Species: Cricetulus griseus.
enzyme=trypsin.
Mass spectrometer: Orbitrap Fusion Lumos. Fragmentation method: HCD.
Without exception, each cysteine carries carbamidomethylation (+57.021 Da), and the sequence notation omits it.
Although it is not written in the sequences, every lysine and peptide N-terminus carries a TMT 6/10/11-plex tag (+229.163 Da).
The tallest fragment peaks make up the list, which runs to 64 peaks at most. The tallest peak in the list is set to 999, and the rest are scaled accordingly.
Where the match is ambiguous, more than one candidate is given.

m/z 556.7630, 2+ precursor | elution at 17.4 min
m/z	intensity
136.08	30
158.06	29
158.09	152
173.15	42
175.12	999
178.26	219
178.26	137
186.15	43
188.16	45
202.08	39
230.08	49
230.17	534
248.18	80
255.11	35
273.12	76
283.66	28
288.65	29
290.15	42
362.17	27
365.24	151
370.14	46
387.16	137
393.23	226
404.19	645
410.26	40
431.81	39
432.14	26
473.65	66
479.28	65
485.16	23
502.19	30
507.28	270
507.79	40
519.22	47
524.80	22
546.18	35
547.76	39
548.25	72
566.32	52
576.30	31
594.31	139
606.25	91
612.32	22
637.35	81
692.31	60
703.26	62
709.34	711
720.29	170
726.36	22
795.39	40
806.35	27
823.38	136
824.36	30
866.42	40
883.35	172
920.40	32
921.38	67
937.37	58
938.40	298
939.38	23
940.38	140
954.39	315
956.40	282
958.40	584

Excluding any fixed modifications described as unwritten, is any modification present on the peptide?
No reportable modification.

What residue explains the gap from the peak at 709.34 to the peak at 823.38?
Gap 114.04: asparagine (N), residue mass 114.04.

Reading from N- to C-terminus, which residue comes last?
R (arginine).

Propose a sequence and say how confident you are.
YNSDNDR
Estimated confidence: 99%
Not ruled out: none in contention

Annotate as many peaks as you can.
175.12 = y1; 709.34 = b4; 404.19 = y3; 230.17 = intact tag; 938.40 = b6; 507.28 = b2; 393.23 = b1; 720.29 = y6; 158.09 = y1-NH3; 365.24 = a1; 594.31 = b3; 387.16 = y3-NH3; 823.38 = b5; 606.25 = y5; 273.12 = y2-NH3; 548.25 = precursor-NH3++; 921.38 = b6-NH3; 479.28 = a2; 703.26 = y6-NH3; 692.31 = b4-NH3; 566.32 = a3; 230.08 = int. DN; 519.22 = y4; 290.15 = y2; 795.39 = a5; 202.08 = int. NS; 547.76 = precursor-H2O++; 920.40 = b6-H2O; 576.30 = b3-H2O; 136.08 = immonium Y; 502.19 = y4-NH3; 806.35 = b5-NH3; 432.14 = int. SDND

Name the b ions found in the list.
b1, b2, b3, b4, b5 and b6.